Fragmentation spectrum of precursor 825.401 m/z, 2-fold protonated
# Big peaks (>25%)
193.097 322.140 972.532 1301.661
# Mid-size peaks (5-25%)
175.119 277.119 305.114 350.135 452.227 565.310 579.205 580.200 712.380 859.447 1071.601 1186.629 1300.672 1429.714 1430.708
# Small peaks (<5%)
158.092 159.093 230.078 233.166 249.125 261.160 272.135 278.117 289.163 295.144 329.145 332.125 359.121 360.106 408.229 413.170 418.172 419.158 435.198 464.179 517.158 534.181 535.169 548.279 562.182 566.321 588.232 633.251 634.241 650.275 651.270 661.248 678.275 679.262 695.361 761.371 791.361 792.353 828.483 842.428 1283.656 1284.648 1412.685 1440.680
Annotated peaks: 175.119 -> y1, 289.163 -> y2, 452.227 -> y3, 565.310 -> y4, 712.380 -> y5, 859.447 -> y6, 972.532 -> y7, 1071.601 -> y8, 1186.629 -> y9, 1300.672 -> y10, 1429.714 -> y11, 350.135 -> b2, 464.179 -> b3, 579.205 -> b4, 678.275 -> b5, 791.361 -> b6, 158.092 -> y1-NH3, 272.135 -> y2-NH3, 435.198 -> y3-NH3, 548.279 -> y4-NH3, 842.428 -> y6-NH3, 1283.656 -> y10-NH3, 1412.685 -> y11-NH3, 332.125 -> b2-H2O, 562.182 -> b4-NH3, 661.248 -> b5-NH3, 193.097 -> a1, 322.140 -> a2, 650.275 -> a5, 230.078 -> internal-ND, 233.166 -> internal-LF-CO, 261.160 -> internal-LF, 295.144 -> internal-FF, 329.145 -> internal-NDV, 359.121 -> internal-END, 408.229 -> internal-LFF
Top hit: [+57.0215]-YENDVLFFIYNR (confidence 0.60)
Precursor neutral mass: 1648.787 Da

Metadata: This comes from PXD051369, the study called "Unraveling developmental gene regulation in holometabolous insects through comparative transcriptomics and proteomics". Sample species: Bombyx mori. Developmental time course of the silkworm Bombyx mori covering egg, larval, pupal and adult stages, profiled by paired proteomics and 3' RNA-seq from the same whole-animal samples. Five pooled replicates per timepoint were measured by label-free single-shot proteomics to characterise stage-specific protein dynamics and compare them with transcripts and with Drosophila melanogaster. The protease here was trypsin. Mass spectrometer: Orbitrap Exploris 480. Fragmentation method: HCD.